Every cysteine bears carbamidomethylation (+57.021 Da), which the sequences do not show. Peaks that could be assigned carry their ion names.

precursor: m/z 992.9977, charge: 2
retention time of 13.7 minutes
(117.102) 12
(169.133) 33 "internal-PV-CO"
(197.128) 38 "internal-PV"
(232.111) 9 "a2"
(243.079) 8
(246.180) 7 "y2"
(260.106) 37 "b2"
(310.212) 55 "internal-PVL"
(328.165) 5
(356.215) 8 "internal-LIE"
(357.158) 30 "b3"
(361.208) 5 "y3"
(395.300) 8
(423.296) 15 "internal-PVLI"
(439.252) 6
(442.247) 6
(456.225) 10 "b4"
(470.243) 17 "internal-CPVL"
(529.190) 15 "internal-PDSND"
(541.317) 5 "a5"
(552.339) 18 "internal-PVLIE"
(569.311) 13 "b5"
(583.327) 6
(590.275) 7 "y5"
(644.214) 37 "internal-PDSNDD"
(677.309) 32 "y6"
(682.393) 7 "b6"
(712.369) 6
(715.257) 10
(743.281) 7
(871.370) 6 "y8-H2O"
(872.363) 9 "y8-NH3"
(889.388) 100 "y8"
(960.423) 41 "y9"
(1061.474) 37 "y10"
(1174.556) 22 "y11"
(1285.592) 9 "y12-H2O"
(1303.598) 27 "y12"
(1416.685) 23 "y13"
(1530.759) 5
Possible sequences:
1. VCPVLIELTAPDSNDDVK (prob. 0.99)
Theoretical neutral mass: 1983.9823 Da
Precursor mass error: -0.7 ppm
Matched intensity: 89%
Bond coverage: 13 of 17
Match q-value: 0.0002
Residues the ladder does not order: V1-C2, P11-D12, N14-D15, V17-K18

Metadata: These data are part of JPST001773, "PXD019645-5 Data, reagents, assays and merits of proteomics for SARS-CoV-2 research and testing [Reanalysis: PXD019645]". enzyme=trypsin. Instrument of acquisition: Orbitrap Fusion Lumos.